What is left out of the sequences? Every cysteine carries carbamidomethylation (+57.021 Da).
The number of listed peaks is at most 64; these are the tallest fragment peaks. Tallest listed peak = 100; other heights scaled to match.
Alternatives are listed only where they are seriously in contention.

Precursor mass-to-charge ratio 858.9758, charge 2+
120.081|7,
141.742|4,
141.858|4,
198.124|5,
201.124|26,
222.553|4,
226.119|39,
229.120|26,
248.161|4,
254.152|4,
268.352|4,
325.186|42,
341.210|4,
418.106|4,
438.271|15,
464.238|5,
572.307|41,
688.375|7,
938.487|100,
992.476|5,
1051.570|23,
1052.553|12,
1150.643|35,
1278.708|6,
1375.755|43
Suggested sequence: DLLPQVLPTIYSETK - 0.99
Mods: none
Molecular formula: C79H129N17O25
Mass error: +1.5 ppm
Share of listed intensity explained: 71%
Order taken from the database: D1-L2, P8-Y11, S12-E13, T14-K15
Peak annotations:
120.081|7 ?,
141.742|4 ?,
141.858|4 ?,
198.124|5 internal PQ-CO,
201.124|26 a2,
222.553|4 ?,
226.119|39 internal PQ,
229.120|26 b2,
248.161|4 y2,
254.152|4 ?,
268.352|4 ?,
325.186|42 ?,
341.210|4 ?,
418.106|4 ?,
438.271|15 internal LPQV,
464.238|5 y4,
572.307|41 ?,
688.375|7 y12 2+,
938.487|100 y8,
992.476|5 ?,
1051.570|23 y9,
1052.553|12 ?,
1150.643|35 y10,
1278.708|6 y11,
1375.755|43 y12

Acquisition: The study covers Spodoptera frugiperda and Trichoplusia ni. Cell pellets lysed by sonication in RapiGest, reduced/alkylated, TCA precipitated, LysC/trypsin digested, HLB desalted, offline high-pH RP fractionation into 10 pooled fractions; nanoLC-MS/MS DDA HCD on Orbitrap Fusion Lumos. Experimental condition: strain: High Five; material: cells; extract: tryptic peptides, high pH reversed-phase prefractionated; method: MaxQuant Andromeda peak list, HCD FTMS. enzyme=trypsin. Multiply charged fragments may be listed at their singly charged m/z, since the data were charge-deconvoluted.